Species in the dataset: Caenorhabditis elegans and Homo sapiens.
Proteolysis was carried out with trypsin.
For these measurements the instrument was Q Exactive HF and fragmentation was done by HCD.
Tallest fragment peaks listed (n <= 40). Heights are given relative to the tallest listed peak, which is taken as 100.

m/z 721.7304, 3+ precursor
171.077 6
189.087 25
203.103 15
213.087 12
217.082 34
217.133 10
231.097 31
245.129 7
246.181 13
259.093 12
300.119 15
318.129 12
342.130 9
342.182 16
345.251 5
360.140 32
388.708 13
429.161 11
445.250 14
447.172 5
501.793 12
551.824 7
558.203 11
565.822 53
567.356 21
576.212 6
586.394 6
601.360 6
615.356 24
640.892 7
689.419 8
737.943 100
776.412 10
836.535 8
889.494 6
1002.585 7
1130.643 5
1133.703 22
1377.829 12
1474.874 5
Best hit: SETEELPPFPTVHILQVVK
Match confidence: very high
Other candidates: n/a
PTMs: none
Calculated monoisotopic mass: 2162.1623 Da
Precursor mass error: +3.3 ppm
Share of listed intensity explained: 74%
Bond coverage: 12 of 18
Protein match: Signal recognition particle subunit SRP68 (srpa-68, Q20822)
Protein's organism: Caenorhabditis elegans
Residues whose order the peaks leave open: S1-E2, P10-V12, H13-I14, L15-Q16, V18-K19
Ion assignments:
  246.181 y2
  345.251 y3
  586.394 y5
  836.535 y7
  1133.703 y10
  567.356 y10++
  640.892 y11++
  1377.829 y12
  689.419 y12++
  1474.874 y13
  737.943 y13++
  217.082 b2
  318.129 b3
  447.172 b4
  576.212 b5
  300.119 b3-H2O
  429.161 b4-H2O
  558.203 b5-H2O
  189.087 a2
  203.103 int. ET-CO
  213.087 int. ET-H2O
  217.133 int. PF-CO
  231.097 int. ET
  245.129 int. PF
  259.093 int. EE
  342.130 int. ETE-H2O
  342.182 int. PPF
  360.140 int. ETE